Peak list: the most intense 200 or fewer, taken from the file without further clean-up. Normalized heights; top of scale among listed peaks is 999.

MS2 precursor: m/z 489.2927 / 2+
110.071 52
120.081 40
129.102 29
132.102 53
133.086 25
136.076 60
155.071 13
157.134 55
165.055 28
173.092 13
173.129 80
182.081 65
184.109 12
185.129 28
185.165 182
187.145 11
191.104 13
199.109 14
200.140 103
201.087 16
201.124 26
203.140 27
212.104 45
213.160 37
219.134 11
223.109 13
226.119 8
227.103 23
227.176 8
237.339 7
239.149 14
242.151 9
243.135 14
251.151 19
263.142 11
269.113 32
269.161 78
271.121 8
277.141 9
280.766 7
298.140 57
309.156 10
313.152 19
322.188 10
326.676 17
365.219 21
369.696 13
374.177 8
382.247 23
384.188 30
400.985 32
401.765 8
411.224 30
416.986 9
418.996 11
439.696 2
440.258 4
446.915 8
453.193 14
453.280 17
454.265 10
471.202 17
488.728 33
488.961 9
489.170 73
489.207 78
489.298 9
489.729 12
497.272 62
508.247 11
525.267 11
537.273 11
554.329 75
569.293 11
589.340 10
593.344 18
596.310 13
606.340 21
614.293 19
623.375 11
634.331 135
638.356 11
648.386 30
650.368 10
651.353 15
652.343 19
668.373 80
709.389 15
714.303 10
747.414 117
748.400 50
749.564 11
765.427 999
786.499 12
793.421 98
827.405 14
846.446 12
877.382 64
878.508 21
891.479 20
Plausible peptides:
1) VLPNTALHL [near certain]
Modifications: none | Elemental formula: C45H76N12O12 | Mass error: +0.3 ppm | Bonds covered: 8 of 8 | Protein: Major vault protein (MVP, Q14764) | Position in protein: 115-123 | Precursor neutral mass: 976.571 Da
Fragment assignments:
| m/z | ion |
|---|---|
| 110.071 | imm H |
| 132.102 | y(1) |
| 157.134 | internal AL-28 |
| 173.092 | internal TA |
| 184.109 | internal PN-28 |
| 185.129 | internal AL |
| 185.165 | a(2) |
| 212.104 | internal PN |
| 213.160 | b(2) |
| 251.151 | y(2)-18 |
| 269.161 | y(2) |
| 313.152 | internal PNT |
| 322.188 | internal ALH |
| 382.247 | y(3) |
| 384.188 | internal PNTA |
| 453.280 | y(4) |
| 497.272 | internal PNTAL |
| 554.329 | y(5) |
| 634.331 | internal PNTALH |
| 650.368 | y(6)-18 |
| 651.353 | y(6)-17 |
| 668.373 | y(6) |
| 747.414 | y(7)-18 |
| 748.400 | y(7)-17 |
| 765.427 | y(7) |
| 878.508 | y(8) |

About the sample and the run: In terms of species, the sample is from Homo sapiens. Sample details: material: primary tumor tissue (colon); clinical group: colorectal adenocarcinoma; extract: HLA class I peptides (W6/32 immunoprecipitation). Sample preparation did not include digestion with a protease. Recorded on Orbitrap Ascend.